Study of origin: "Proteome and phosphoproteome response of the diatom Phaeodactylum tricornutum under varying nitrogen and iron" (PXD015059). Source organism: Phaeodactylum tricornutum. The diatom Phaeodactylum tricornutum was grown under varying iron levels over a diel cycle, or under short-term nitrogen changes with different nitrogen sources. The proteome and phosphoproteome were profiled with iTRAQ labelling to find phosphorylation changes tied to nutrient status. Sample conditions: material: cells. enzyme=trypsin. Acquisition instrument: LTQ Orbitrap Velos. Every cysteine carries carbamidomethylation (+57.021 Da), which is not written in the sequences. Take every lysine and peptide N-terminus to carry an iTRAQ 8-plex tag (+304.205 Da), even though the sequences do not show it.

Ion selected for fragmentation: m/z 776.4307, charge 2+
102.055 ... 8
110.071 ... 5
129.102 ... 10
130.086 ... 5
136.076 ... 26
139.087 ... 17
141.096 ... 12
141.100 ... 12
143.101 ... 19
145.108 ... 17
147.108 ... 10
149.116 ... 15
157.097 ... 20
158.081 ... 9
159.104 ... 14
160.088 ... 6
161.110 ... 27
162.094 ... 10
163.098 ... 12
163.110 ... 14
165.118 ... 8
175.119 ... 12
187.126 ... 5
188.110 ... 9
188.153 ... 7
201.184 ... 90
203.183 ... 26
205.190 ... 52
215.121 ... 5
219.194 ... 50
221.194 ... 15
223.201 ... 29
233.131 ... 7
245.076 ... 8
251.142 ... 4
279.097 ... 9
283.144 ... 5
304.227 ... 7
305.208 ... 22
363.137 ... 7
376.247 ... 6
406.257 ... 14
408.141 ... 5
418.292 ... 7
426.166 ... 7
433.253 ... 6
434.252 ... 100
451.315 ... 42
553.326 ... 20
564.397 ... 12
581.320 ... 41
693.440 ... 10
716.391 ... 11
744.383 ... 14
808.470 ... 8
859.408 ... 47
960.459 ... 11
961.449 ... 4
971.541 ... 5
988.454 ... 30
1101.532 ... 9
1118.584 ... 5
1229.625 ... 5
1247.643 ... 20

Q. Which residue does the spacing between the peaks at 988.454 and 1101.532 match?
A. A residue mass of 113.084, that of leucine or isoleucine (L/I), matches the observed gap of 113.078.

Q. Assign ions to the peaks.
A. 451.315 is y1, 564.397 is y2, 693.440 is y3, 808.470 is y4, 434.252 is b1, 581.320 is b2, 744.383 is b3, 859.408 is b4, 988.454 is b5, 1101.532 is b6, 406.257 is a1, 553.326 is a2, 716.391 is a3, 960.459 is a5, 426.166 is internal FYD, 102.055 is E immonium, 136.076 is Y immonium, 305.208 is cleaved tag

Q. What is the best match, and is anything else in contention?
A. EFYDELK
Probability correct: 0.99

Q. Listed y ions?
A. y1, y2, y3 and y4.

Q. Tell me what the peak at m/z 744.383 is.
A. Peak at m/z 744.383, assigned b3: the first 3 residues (EFY), charge 1+.